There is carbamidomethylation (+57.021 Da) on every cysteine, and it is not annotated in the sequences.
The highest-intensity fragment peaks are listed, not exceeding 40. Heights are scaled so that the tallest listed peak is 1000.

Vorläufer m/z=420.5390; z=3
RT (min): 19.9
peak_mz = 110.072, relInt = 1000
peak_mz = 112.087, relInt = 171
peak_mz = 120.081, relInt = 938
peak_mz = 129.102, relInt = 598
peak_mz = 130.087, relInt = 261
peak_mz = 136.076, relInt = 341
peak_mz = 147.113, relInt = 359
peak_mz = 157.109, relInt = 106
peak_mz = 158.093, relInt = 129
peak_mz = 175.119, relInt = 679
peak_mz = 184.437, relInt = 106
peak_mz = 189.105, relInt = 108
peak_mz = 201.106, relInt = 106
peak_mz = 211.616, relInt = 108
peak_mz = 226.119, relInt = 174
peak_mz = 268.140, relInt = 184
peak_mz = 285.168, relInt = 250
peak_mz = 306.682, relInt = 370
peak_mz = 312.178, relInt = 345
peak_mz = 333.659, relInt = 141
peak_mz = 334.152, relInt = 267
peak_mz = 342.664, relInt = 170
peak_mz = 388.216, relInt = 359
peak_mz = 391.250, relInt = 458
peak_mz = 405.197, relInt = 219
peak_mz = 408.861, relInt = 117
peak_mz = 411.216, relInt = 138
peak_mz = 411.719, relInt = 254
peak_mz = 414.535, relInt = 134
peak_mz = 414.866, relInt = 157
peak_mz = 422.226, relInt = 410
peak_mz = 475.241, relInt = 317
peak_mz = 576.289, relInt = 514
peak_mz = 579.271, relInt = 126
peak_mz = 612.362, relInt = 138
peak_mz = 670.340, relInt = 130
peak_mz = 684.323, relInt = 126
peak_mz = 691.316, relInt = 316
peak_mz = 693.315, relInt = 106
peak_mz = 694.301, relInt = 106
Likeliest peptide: QRHFDTYHR
Probability correct: 99%
Precursor error: -0.3 ppm; Explained intensity: 64%; Bonds covered: 7 of 8; Measured neutral mass: 1258.595 Da; Order taken from the database: Q1-R2
Fragment ions: Imm-H (110.072) | Imm-R-NH3 (112.087) | Imm-F (120.081) | Imm-Y (136.076) | y_1-H2O (157.109) | y_1-NH3 (158.093) | y_1 (175.119) | b_3^2 (211.616) | b_2-NH3 (268.140) | b_2 (285.168) | y_2 (312.178) | b_5-H2O^2 (333.659) | b_5-NH3^2 (334.152) | b_5^2 (342.664) | b_3-NH3 (405.197) | parent-H2O^3 (414.535) | parent-NH3^3 (414.866) | b_3 (422.226) | y_3 (475.241) | y_4 (576.289) | b_5 (684.323) | y_5 (691.316)

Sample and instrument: Derived from Homo sapiens. The sample: material: high-grade serous ovarian tumour tissue; clinical group: high-grade serous ovarian cancer. Cleavage enzyme: trypsin. Which fragmentation method? HCD.